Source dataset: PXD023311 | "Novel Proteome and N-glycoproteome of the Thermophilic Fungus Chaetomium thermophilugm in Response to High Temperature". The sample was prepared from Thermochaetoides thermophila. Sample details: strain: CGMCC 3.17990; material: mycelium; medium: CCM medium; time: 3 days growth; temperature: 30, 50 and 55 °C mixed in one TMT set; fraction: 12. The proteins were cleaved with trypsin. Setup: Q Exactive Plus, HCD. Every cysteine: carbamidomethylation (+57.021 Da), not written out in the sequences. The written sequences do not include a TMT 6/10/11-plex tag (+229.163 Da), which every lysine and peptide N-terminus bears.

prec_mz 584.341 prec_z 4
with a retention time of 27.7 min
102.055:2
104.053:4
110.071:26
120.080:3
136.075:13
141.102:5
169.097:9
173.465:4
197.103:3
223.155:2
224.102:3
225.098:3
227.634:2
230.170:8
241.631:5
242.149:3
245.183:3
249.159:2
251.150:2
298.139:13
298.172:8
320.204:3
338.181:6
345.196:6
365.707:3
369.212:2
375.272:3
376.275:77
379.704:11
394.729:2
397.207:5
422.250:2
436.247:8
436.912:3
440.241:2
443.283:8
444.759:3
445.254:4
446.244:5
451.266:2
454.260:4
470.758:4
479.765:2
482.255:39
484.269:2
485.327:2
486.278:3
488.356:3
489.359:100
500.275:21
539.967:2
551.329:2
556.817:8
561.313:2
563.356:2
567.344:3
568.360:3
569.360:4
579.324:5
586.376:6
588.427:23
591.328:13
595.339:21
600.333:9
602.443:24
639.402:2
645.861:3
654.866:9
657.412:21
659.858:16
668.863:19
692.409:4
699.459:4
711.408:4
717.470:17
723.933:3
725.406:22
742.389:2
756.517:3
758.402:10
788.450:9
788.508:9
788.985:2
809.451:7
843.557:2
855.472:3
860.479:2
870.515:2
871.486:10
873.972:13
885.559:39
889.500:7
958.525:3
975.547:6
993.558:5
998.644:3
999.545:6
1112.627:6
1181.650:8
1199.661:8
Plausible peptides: {"DHIYLQLSHLPAEVLK": 0.90}
Mods: only the fixed ones; Chemical formula: C103[13C]8H178N24[15N]2O28; Bond coverage: 15 of 15; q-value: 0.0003; From protein: Succinate dehydrogenase [ubiquinone] flavoprotein subunit, mitochondrial (CTHT_0057970, G0SCP6); Location: 363-378; Organism: Chaetomium thermophilum; Precursor neutral mass: 2333.335 Da
Labelled peaks: 376.275 (y1), 489.359 (y2), 245.183 (y2(2+)), 588.427 (y3), 717.470 (y4), 788.508 (y5), 885.559 (y6), 443.283 (y6(2+)), 998.644 (y7), 568.360 (y8(2+)), 788.985 (y12(2+)), 870.515 (y13(2+)), 345.196 (b1), 482.255 (b2), 241.631 (b2(2+)), 595.339 (b3), 298.172 (b3(2+)), 758.402 (b4), 379.704 (b4(2+)), 871.486 (b5), 436.247 (b5(2+)), 999.545 (b6), 500.275 (b6(2+)), 1112.627 (b7), 556.817 (b7(2+)), 1199.661 (b8), 600.333 (b8(2+)), 668.863 (b9(2+)), 446.244 (b9(3+)), 725.406 (b10(2+)), 809.451 (b12(2+)), 539.967 (b12(3+)), 873.972 (b13(2+)), 699.459 (y4-18), 723.933 (y11-17(2+)), 1181.650 (b8-18), 591.328 (b8-18(2+)), 659.858 (b9-18(2+)), 454.260 (a2), 567.344 (a3), 141.102 (int PA-28), 169.097 (int PA), 197.103 (int SH-28), 223.155 (int HI-28), 225.098 (int SH), 242.149 (int LQ), 251.150 (int HI), 298.139 (int PAE), 338.181 (int LSH), 397.207 (int PAEV), 451.266 (int LSHL), 102.055 (imm(E)), 110.071 (imm(H)), 136.075 (imm(Y)), 230.170 (tag ion)